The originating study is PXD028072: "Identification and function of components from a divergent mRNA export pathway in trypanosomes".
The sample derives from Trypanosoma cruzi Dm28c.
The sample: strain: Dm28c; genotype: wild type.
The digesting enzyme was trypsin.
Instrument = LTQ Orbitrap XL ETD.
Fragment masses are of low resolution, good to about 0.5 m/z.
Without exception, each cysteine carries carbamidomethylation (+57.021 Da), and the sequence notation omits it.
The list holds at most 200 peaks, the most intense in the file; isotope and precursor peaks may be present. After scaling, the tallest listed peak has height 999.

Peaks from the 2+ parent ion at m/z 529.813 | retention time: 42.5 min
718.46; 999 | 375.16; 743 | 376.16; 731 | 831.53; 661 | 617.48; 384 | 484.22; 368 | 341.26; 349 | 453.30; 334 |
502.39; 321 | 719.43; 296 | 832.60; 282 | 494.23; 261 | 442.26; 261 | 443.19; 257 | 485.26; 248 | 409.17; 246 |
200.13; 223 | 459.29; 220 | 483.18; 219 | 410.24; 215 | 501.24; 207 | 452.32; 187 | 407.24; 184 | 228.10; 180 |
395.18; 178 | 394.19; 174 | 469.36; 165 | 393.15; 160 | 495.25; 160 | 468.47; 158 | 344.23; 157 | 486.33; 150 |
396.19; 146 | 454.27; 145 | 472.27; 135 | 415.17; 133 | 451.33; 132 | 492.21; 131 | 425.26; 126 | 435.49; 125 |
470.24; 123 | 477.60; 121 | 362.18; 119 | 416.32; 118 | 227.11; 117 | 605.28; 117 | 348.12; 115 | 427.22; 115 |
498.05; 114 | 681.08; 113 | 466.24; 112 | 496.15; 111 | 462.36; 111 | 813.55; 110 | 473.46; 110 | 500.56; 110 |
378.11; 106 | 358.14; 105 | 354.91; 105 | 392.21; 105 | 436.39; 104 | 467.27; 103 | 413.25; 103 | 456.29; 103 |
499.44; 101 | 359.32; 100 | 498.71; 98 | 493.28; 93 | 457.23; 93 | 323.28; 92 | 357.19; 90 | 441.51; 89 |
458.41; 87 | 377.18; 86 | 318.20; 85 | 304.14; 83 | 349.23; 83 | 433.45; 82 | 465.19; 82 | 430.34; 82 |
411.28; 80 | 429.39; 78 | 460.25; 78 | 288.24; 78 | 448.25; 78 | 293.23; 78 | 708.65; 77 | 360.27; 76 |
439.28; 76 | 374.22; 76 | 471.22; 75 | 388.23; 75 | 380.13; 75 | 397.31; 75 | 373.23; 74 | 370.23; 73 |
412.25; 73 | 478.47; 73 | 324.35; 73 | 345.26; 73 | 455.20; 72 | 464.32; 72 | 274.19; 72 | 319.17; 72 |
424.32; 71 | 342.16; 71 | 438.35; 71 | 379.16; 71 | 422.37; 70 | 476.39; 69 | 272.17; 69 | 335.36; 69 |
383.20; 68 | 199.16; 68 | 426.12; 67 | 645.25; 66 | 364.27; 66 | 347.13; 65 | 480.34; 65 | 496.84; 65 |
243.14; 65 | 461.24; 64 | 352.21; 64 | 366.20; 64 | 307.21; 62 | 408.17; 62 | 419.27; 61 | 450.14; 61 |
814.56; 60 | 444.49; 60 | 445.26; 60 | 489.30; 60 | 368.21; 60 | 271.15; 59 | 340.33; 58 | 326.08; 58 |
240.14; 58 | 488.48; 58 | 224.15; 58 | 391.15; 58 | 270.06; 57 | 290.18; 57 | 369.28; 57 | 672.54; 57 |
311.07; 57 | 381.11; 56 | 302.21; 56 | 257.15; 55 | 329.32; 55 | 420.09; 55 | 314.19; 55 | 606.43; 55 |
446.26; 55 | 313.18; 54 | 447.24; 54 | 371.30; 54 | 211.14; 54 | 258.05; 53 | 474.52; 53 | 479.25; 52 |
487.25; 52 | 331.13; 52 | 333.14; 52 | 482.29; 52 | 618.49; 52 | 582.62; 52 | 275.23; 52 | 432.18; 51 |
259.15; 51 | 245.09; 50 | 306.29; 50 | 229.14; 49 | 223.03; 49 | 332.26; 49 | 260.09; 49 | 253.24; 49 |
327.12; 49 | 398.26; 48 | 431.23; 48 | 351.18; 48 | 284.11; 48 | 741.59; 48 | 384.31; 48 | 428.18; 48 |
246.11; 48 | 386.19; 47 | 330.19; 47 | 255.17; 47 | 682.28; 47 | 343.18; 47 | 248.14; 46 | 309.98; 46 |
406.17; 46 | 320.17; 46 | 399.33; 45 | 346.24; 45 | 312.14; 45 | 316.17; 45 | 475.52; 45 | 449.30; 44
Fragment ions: 718.46 y7 | 831.53 y8 | 617.48 y6 | 341.26 b3 | 719.43 y7 isotope | 832.60 y8 isotope | 442.26 b4 | 200.13 a2 | 459.29 y4 | 228.10 b2 | 425.26 b4-NH3 | 813.55 y8-H2O | 323.28 b3-H2O | 460.25 y4 isotope | 424.32 b4-H2O | 211.14 b2-NH3 | 618.49 y6 isotope
Match: NLLTSAAQIK
Certainty: high
Runners-up: none found
Mods: none
Chemical formula: C46H83N13O15
Bond coverage: 4 of 9
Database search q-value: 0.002
Observed mass: 1057.611 Da